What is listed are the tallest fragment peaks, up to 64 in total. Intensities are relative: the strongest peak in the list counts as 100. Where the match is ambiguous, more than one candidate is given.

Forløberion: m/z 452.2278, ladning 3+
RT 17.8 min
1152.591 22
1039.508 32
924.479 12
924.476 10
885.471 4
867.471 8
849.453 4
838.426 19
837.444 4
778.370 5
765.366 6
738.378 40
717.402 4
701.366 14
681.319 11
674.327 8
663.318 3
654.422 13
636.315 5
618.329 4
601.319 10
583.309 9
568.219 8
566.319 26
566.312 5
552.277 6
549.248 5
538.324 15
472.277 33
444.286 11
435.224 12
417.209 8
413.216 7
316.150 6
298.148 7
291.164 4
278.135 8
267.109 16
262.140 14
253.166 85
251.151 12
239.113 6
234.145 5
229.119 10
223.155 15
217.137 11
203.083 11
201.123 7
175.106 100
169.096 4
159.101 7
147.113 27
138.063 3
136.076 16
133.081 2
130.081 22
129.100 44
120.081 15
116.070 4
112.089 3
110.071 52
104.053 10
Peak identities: 104.053 = immonium M, 110.071 = immonium H, 147.113 = y1, 203.083 = b2, 262.140 = y2, 316.150 = LDS internal, 472.277 = y4, 583.309 = y5-H2O, 601.319 = y5, 738.378 = y6, 837.444 = y7, 924.479 = y8, 1039.508 = y9, 1152.591 = y10
What it could be:
- AMLDSVHEPLDK (very strong)
Calculated monoisotopic mass: 1353.6599 Da | Precursor error: +1.3 ppm | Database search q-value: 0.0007 | Precursor neutral mass: 1353.662 Da

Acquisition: Peptides were produced with trypsin as the protease.